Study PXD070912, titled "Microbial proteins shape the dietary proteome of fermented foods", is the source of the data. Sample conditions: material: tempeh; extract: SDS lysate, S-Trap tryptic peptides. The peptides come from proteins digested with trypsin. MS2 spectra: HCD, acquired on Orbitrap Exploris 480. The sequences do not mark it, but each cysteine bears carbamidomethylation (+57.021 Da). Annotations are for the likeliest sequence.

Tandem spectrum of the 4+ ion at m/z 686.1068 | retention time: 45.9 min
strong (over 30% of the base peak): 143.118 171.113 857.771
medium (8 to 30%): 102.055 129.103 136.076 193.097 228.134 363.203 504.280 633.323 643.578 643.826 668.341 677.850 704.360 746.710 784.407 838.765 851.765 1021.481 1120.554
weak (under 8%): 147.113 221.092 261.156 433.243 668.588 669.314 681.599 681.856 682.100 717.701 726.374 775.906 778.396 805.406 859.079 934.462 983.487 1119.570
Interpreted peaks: [(102.06, "immonium E"), (129.10, "y1-H2O"), (136.08, "immonium Y"), (143.12, "a2"), (147.11, "y1"), (171.11, "b2"), (193.10, "internal-GY-CO"), (221.09, "internal-GY"), (228.13, "b3"), (261.16, "y2"), (433.24, "y4"), (504.28, "b5"), (633.32, "y6"), (643.58, "y24++++"), (643.83, "y24++++ isotope"), (668.34, "y25++++"), (668.59, "y25++++ isotope"), (681.60, "parent-H2O++++"), (681.86, "parent-NH3++++"), (704.36, "y7"), (717.70, "y20+++"), (746.71, "b21+++"), (784.41, "y22+++"), (805.41, "y8"), (838.77, "y23+++"), (857.77, "y24+++"), (934.46, "y9"), (983.49, "y18++"), (1021.48, "y10"), (1119.57, "b21++"), (1120.55, "y11")]
Peptide call: AVGYLSGKTEETKEKVSETAEATANK - very strong, 99%
Mods: none
Molecular formula: C116H193N31O45
Monoisotopic mass: 2740.3767 Da
Mass error: +7.8 ppm
Matched intensity: 88%
Cleavages seen: 17 of 25
Neutral mass: 2740.398 Da